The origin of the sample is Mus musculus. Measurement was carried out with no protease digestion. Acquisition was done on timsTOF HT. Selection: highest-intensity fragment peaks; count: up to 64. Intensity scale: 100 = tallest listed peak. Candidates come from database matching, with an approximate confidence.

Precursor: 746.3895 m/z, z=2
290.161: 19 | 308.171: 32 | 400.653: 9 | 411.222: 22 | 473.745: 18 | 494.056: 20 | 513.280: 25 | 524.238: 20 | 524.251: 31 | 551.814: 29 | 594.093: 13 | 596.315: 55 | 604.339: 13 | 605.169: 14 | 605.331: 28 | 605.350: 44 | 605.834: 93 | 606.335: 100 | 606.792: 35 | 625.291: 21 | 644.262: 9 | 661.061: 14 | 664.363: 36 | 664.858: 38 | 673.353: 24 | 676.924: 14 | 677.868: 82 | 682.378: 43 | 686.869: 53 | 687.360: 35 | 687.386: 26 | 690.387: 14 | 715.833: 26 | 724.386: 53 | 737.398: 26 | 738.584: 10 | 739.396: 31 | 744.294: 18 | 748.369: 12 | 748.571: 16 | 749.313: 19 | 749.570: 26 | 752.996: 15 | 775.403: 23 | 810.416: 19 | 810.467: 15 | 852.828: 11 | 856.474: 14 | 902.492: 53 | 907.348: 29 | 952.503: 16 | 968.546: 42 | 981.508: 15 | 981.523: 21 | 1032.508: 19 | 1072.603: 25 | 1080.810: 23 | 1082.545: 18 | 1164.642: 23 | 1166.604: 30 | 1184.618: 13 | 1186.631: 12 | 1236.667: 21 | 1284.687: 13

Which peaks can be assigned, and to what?
b3-H2O+ at 290.161, b3+ at 308.171, y3+ at 411.222, b5+ at 524.251, b12++ at 605.331, y6-H2O+ at 664.363, y13++ at 677.868, y6+ at 682.378, b13++ at 686.869, prec-H2O++ at 737.398, b8+ at 810.416, y7+ at 810.467, y9+ at 968.546, y11-H2O+ at 1166.604, y11+ at 1184.618

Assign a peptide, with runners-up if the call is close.
1. HAVSEGTKAVTKYT [0.90]

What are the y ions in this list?
y3, y6, y7, y9, y11 and y13.